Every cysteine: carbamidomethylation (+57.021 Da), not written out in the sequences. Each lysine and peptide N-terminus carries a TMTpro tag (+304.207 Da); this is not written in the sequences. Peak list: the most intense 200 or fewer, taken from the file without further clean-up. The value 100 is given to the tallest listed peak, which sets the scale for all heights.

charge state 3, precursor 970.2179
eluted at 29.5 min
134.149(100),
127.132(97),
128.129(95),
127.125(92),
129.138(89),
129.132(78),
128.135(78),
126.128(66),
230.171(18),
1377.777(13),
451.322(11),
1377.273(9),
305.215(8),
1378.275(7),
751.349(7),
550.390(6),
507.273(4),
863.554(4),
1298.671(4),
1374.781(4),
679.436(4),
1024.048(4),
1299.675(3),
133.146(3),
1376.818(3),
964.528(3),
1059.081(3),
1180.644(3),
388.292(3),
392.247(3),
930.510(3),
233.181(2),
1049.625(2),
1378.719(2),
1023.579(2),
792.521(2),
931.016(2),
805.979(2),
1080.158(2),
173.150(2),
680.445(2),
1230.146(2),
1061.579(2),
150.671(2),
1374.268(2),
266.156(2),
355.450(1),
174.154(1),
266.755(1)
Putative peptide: SDEDKDKEGEALEVK (99%)
Modifications: only the fixed ones; Molecular formula: C101[13C]28H214N22[15N]8O43; Precursor error: +4.7 ppm; Share of listed intensity explained: 90%; Bonds covered: 10 of 14; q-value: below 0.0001; Neutral mass: 2907.632 Da; Order taken from the database: E3-D4, K5-D6, K7-E8, G9-E10
What each peak is:
451.32  y1
550.39  y2
679.44  y3
792.52  y4
863.55  y5
1049.63  y7
805.98  y9++
392.25  b1
507.27  b2
751.35  b4
1298.67  b6
930.51  b8++
1059.08  b11++
964.53  precursor-NH3+++
305.22  intact tag
126.13  tag reporter
127.13  tag reporter
127.13  tag reporter
128.13  tag reporter
128.14  tag reporter
129.13  tag reporter
129.14  tag reporter
133.15  tag reporter
134.15  tag reporter
680.45  y3 M+1
931.02  b8++ M+1
1299.68  b6 M+1

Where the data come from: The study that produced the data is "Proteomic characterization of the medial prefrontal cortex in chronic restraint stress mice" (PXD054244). The sample originates from Mus musculus. Sample details: material: medial prefrontal cortex. For digestion, trypsin was used. Source instrument: Orbitrap Fusion Lumos.